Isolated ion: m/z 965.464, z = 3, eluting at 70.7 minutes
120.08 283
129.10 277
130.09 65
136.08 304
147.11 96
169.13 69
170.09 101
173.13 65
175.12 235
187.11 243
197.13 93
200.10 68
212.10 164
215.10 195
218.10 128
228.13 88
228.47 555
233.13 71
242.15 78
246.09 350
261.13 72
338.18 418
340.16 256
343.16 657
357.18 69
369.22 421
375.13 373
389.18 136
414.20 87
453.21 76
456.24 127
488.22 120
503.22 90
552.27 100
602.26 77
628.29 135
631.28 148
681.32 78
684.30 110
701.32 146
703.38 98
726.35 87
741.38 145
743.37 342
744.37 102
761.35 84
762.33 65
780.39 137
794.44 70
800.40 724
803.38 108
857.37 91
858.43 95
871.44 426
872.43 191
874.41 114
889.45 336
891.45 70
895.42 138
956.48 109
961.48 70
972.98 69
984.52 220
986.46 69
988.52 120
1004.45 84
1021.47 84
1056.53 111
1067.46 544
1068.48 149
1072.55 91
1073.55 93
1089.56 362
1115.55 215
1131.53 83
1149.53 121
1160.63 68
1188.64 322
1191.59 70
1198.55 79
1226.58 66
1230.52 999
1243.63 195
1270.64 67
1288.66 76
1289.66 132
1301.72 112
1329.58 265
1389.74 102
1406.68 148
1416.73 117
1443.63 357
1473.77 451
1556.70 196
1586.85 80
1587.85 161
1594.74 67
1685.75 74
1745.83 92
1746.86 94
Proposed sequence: M(+15.99)LQTQNAAFQPNQYQMLAGPGGYPPR
Confidence in the match: 0.99
Alternative assignments: -
Monoisotopic mass: 2893.3640 Da
Matched intensity: 31%
Bond coverage: 15 of 25
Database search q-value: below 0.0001
Taxon: Homo sapiens
Precursor neutral mass: 2893.370 Da
Interpreted peaks: {"800.40": "y8", "871.44": "y9", "369.22": "y3", "743.37": "y7", "136.08": "Imm-Y", "120.08": "Imm-F", "340.16": "int. QPN", "175.12": "y1", "984.52": "y10", "1115.55": "y11", "1243.63": "y12", "212.10": "int. GPG", "631.28": "int. PNQYQ", "1406.68": "y13", "389.18": "b3", "1149.53": "b10", "874.41": "b8", "803.38": "b7", "197.13": "b2-CH4SO", "1745.83": "y16", "857.37": "b8-NH3", "503.22": "int. PNQY", "726.35": "y7-NH3", "1021.47": "b9", "1004.45": "b9-NH3", "1131.53": "b10-H2O", "242.15": "int. LAG", "261.13": "b2", "233.13": "a2", "1226.58": "y12-NH3"}
Further peaks fit a co-eluting peptide: DVQIGDIVTVGECRPLSK [z=2] - y1 147.11, b2 215.10, b3 343.16, b4 456.24, b6 628.29, b7 741.38, y8 889.45, y9 988.52, y10 1089.56, y11 1188.64, y12 1301.72, y14 1473.77, y15 1586.85

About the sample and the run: The analysed material came from Homo sapiens. Nuclear extracts (5 mg) immunoprecipitated with mNeonGreen-Trap magnetic agarose beads, on-bead trypsin/LysC digestion, C18 StageTip desalting; label-free nanoLC-MS/MS on Orbitrap Exploris 480. Sample details: strain: HEK-293T; material: nuclear extract; extract: mNeonGreen-Trap immunoprecipitation. Peptides were generated by digestion with trypsin. Spectra were acquired by HCD fragmentation; the instrument was Orbitrap Exploris 480.